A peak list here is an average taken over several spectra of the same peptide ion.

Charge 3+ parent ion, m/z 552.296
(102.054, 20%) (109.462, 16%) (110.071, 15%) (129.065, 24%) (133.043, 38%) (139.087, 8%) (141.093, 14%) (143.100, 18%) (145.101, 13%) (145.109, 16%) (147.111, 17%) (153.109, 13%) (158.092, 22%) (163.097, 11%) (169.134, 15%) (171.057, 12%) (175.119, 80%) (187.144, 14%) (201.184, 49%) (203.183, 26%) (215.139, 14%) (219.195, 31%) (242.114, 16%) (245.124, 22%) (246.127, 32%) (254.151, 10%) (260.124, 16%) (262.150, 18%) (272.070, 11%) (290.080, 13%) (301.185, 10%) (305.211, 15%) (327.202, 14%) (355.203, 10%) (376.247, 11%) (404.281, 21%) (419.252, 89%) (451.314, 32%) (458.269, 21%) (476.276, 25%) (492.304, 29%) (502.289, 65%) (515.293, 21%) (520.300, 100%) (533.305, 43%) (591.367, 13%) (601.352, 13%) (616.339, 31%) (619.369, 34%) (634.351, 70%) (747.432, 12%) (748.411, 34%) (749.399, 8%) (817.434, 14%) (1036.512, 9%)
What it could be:
- [iTRAQ8plex]-NTVEC[Carbamidomethyl]ITGTISR, probability 99%
PTMs: an iTRAQ 8-plex tag on the N-terminus and carbamidomethylation on C5; Molecular formula: C61[13C]7H119N20[15N]O24S; Calculated monoisotopic mass: 1653.8663 Da; Matched intensity: 66%
Peak assignments: 175.119 y1 +R | 262.150 y2 +S | 476.276 y4 +TI | 533.305 y5 +G | 634.351 y6 +T | 747.432 y7 +I | 1036.512 y9 +EC[Carbamidomethyl] | 419.252 b1 +[iTRAQ8plex]-N | 520.300 b2 +T | 619.369 b3 +V | 748.411 b4 +E | 158.092 y1-NH3 | 245.124 y2-NH3 | 458.269 y4-H2O | 515.293 y5-H2O | 616.339 y6-H2O | 502.289 b2-H2O | 601.352 b3-H2O | 492.304 a2 | 591.367 a3 | 187.144 internal IT-CO | 215.139 internal IT | 242.114 internal TGT-H2O | 260.124 internal TGT | 272.070 internal EC[Carbamidomethyl]-H2O | 290.080 internal EC[Carbamidomethyl] | 102.054 immonium E | 133.043 immonium C(cam) | 305.211 tag ion

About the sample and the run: The sample was taken from Arabidopsis thaliana. For these spectra the fragmentation method was HCD.